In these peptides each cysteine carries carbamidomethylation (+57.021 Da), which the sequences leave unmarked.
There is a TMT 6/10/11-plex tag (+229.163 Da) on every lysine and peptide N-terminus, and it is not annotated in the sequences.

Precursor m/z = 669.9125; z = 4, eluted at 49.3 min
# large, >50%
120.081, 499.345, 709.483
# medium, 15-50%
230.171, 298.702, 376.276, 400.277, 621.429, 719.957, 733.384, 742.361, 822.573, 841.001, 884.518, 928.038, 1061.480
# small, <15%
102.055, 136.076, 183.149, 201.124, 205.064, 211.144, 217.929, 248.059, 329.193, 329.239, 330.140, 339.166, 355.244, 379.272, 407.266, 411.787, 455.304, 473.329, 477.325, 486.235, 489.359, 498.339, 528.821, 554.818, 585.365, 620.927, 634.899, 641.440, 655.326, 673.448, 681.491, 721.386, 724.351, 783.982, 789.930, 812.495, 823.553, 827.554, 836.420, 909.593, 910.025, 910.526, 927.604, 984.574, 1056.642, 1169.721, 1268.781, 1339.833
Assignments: y3 = 329.193, y6 = 927.604, y7 = 1056.642, y7²⁺ = 528.821, y8 = 1169.721, y8²⁺ = 585.365, y9 = 1268.781, y9²⁺ = 634.899, y10 = 1339.833, y11²⁺ = 719.957, y12²⁺ = 783.982, y13²⁺ = 812.495, y14²⁺ = 841.001, y15²⁺ = 884.518, y16²⁺ = 928.038, y17²⁺ = 984.574, b1 = 329.239, b2 = 400.277, b3 = 499.345, b5 = 709.483, b6 = 822.573, b7 = 909.593, a5 = 681.491, int(PL-CO) = 183.149, int(LS) = 201.124, int(PL) = 211.144, int(SGGQ) = 330.140, Imm-E = 102.055, whole tag = 230.171
Leading candidate: VAVPLLSSGGQVAVLELQKPGR (confidence 99%)
Precursor mass error: +3.9 ppm; Bonds covered: 16 of 21; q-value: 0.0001; Stretches of unproven order: P4-L5, L17-K19, P20-R22

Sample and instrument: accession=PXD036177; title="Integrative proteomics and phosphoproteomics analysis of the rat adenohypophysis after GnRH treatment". This sample is of Rattus norvegicus origin. Sample details: material: adenohypophysis; multiplexed conditions: negative control and GnRH (gonadorelin) treated. Digestion was done with trypsin. Data were collected with HCD fragmentation on Q Exactive HF.